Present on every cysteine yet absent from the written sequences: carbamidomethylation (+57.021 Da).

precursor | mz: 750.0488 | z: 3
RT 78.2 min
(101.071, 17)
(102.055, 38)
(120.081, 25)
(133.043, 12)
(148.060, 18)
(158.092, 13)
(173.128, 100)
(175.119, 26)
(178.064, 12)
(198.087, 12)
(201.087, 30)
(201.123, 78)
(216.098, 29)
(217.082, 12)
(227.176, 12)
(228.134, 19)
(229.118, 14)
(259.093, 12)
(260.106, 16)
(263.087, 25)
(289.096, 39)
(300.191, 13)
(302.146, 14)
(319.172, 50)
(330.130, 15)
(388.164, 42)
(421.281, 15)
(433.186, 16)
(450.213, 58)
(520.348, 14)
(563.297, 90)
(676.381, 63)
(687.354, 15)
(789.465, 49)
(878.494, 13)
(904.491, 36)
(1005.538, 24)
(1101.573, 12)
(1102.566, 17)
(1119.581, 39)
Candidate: TVVCQVAEEINTDLIIMGSR (99%)
Calculated monoisotopic mass: 2247.1239 Da
Precursor mass error: +0.3 ppm
Share of listed intensity explained: 89%
Bonds covered: 12 of 19
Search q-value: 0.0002
Neutral mass: 2247.125 Da
Matched peaks:
175.119,y1 +R
319.172,y3 +GS
450.213,y4 +M
563.297,y5 +I
676.381,y6 +I
789.465,y7 +L
904.491,y8 +D
1005.538,y9 +T
1119.581,y10 +N
201.123,b2 +TV
300.191,b3 +V
687.354,b6 +CQV
158.092,y1-NH3
302.146,y3-NH3
433.186,y4-NH3
1101.573,y10-H2O
1102.566,y10-NH3
173.128,a2
198.087,int(NT-H2O)
201.087,int(AE)
216.098,int(NT)
217.082,int(TD)
227.176,int(LI)
228.134,int(QV)
229.118,int(DL)
259.093,int(EE)
260.106,int(VC)
289.096,int(CQ)
330.130,int(AEE)
388.164,int(VCQ)
101.071,imm. Q
102.055,imm. E
133.043,imm. C(cam)

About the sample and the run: Sampled organism(s): Synechococcus elongatus PCC 7942 = FACHB-805. The sample: strain: PCC 7942; material: isolated thylakoid membranes; genotype: wild type; medium: BG11; treatment: growth light (40 µmol photons m-2 s-1); time: 14 days. Protein cleavage by trypsin. These spectra were measured on Q Exactive.